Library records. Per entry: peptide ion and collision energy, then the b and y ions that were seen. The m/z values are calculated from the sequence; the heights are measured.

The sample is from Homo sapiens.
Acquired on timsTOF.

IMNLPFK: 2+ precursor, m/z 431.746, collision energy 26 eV
> 245.132 / 386 [b2]
> 294.181 / 350 [y2]
> 359.175 / 440 [b3]
> 391.234 / 428 [y3]
> 472.259 / 350 [b4]
> 504.318 / 407 [y4]
> 618.361 / 999 [y5]
> 749.401 / 526 [y6]

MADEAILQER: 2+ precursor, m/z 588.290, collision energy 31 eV
> 304.162 / 210 [y2]
> 318.112 / 201 [b3]
> 432.220 / 250 [y3]
> 447.154 / 109 [b4]
> 518.192 / 362 [b5]
> 545.304 / 699 [y4]
> 631.276 / 159 [b6]
> 658.388 / 999 [y5]
> 729.425 / 989 [y6]
> 744.360 / 147 [b7]
> 858.468 / 608 [y7]
> 973.495 / 274 [y8]
> 1001.461 / 101 [b9]
> 1044.532 / 536 [y9]

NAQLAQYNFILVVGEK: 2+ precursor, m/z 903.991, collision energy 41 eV
> 314.146 / 473 [b3]
> 333.177 / 289 [y3]
> 427.230 / 999 [b4]
> 432.245 / 533 [y4]
> 498.267 / 470 [b5]
> 531.314 / 173 [y5]
> 626.326 / 436 [b6]
> 644.398 / 169 [y6]
> 757.482 / 315 [y7]
> 789.389 / 406 [b7]
> 903.432 / 252 [b8]
> 904.550 / 282 [y8]
> 1018.593 / 274 [y9]
> 1050.500 / 165 [b9]
> 1163.584 / 642 [b10]
> 1181.656 / 315 [y10]
> 1276.668 / 135 [b11]
> 1309.715 / 180 [y11]
> 1375.737 / 184 [b12]
> 1380.752 / 451 [y12]
> 1474.805 / 192 [b13]
> 1493.836 / 188 [y13]
> 1531.827 / 176 [b14]
> 1621.895 / 184 [y14]

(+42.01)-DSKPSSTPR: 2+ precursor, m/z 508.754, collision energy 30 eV
> 245.077 / 250 [b2]
> 272.172 / 285 [y2]
> 373.172 / 202 [b3]
> 460.251 / 232 [y4]
> 547.283 / 331 [y5]
> 644.336 / 999 [y6]
> 745.336 / 129 [b7]
> 772.431 / 162 [y7]

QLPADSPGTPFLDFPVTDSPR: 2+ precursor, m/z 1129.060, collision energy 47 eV
> 359.204 / 999 [y3]
> 474.231 / 477 [y4]
> 575.278 / 917 [y5]
> 612.299 / 578 [b6]
> 771.400 / 852 [y7]
> 1339.653 / 312 [b13]
> 1390.700 / 293 [y12]
> 1645.822 / 266 [y15]